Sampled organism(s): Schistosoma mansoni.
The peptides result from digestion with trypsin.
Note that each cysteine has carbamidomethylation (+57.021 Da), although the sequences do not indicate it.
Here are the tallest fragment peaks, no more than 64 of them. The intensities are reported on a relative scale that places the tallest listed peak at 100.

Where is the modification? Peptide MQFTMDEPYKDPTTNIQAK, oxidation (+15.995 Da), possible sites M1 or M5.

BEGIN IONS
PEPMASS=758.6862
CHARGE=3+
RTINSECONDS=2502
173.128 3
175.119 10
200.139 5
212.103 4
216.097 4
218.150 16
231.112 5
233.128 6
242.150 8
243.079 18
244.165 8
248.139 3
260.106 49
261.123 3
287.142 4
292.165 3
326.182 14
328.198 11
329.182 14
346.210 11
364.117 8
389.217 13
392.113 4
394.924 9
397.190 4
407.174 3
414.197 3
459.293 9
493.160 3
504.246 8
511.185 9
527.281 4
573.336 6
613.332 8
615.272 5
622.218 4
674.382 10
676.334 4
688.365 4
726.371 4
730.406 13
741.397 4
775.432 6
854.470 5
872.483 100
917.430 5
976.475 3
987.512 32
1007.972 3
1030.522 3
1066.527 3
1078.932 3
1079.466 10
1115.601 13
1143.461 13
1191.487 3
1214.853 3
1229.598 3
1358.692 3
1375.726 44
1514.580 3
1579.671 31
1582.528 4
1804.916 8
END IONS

b2 at 260.106, b3 at 407.174 and y17²⁺ at 1007.972: consistent with M5, not with M1. So it is M5: MQFTM(ox)DEPYKDPTTNIQAK.

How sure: 99%
Peak labels:
- 218.150: y2 +AK
- 346.210: y3 +Q
- 459.293: y4 +I
- 573.336: y5 +N
- 674.382: y6 +T
- 775.432: y7 +T
- 872.483: y8 +P
- 987.512: y9 +D
- 1115.601: y10 +K
- 1375.726: y12 +PY
- 688.365: y12²⁺
- 1007.972: y17²⁺
- 260.106: b2 +MQ
- 407.174: b3 +F
- 200.139: y2-H2O
- 328.198: y3-H2O
- 329.182: y3-NH3
- 854.470: y8-H2O
- 1358.692: y12-NH3
- 243.079: b2-NH3
- 216.097: int TN
- 233.128: int PY-CO
- 242.150: int IQ
- 261.123: int PY
- 292.165: int YK
- 364.117: int TM(ox)D
- 389.217: int PYK
- 392.113: int M(ox)DE
- 414.197: int PTTN
- 493.160: int TM(ox)DE
- 504.246: int PYKD
- 511.185: int FTM(ox)D
- 527.281: int PTTNI